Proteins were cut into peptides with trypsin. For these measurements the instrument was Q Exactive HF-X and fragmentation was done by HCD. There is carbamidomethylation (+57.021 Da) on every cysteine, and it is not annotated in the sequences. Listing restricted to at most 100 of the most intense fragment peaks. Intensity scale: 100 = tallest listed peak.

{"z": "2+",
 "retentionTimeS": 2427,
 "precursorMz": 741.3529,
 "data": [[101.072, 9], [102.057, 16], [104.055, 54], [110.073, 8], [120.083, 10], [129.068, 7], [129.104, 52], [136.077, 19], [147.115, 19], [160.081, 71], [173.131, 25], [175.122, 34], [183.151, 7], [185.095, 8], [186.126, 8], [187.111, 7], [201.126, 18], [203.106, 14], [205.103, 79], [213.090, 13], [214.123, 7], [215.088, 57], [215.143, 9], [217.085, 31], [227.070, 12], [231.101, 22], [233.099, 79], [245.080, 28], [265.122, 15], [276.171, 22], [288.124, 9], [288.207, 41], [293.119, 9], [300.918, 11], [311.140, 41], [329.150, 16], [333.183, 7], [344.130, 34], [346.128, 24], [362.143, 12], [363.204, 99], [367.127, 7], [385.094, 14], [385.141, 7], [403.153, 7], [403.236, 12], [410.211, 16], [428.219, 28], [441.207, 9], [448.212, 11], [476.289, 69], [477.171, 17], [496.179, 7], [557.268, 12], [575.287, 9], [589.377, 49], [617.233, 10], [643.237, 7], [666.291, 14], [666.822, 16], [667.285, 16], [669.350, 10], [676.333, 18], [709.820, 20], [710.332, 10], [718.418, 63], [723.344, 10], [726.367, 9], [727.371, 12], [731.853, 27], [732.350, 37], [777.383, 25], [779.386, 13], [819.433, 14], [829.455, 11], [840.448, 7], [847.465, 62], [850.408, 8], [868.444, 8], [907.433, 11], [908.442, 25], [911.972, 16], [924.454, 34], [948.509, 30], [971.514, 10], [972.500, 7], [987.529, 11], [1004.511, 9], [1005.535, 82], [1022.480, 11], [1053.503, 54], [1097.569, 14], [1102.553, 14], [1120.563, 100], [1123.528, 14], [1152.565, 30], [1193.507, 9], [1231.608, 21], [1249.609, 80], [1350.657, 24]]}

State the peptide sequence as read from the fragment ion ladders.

A precursor at m/z 741.3529 with charge 2+ means a neutral mass of 1480.691 Da.

y series, C-terminal end first, starting from the mass of water plus a proton (19.018):
y1 175.122: +156.104 = R
y2 276.171: +101.049 = T
y3 363.204: +87.033 = S
y4 476.289: +113.085 = L/I
y5 589.377: +113.088 = L/I
y6 718.418: +129.041 = E
y7 847.465: +129.047 = E
y8 948.509: +101.044 = T
y9 1005.535: +57.026 = G
y10 1120.563: +115.028 = D
y11 1249.609: +129.046 = E
y12 1350.657: +101.048 = T
Step from the final y ion to the whole peptide (MH+): 131.04 = M

The b-ion series, read from the N-terminus, with a start of 1.007 (one proton):
b2 233.099: +232.092 = perhaps M + T (order unknown)
b3 362.143: +129.044 = E
b4 477.171: +115.028 = D

The peptide matched here is MTEDGTEEIISTR; its mass is calculated as 1480.672 Da. The steps do not tell L from I, so the letters chosen there are not shown by the ladders.

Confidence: near certain
Peak assignments:
m/z 102.057: Imm-E
m/z 104.055: Imm-M
m/z 173.131: int(IS-CO)
m/z 175.122: y1
m/z 201.126: int(IS)
m/z 203.106: int(TE-CO)
m/z 205.103: a2
m/z 213.090: int(TE-H2O)
m/z 215.088: b2-H2O
m/z 217.085: int(ED-CO)
m/z 227.070: int(ED-H2O)
m/z 231.101: int(TE)
m/z 233.099: b2
m/z 245.080: int(ED)
m/z 276.171: y2
m/z 288.124: int(GTE)
m/z 344.130: b3-H2O
m/z 346.128: int(TED)
m/z 362.143: b3
m/z 363.204: y3
m/z 403.153: int(TEDG)
m/z 476.289: y4
m/z 477.171: b4
m/z 589.377: y5
m/z 617.233: b6-H2O
m/z 666.822: y12-H2O++
m/z 718.418: y6
m/z 732.350: precursor-H2O++
m/z 829.455: y7-H2O
m/z 847.465: y7
m/z 948.509: y8
m/z 987.529: y9-H2O
m/z 1005.535: y9
m/z 1102.553: y10-H2O
m/z 1120.563: y10
m/z 1231.608: y11-H2O
m/z 1249.609: y11
m/z 1350.657: y12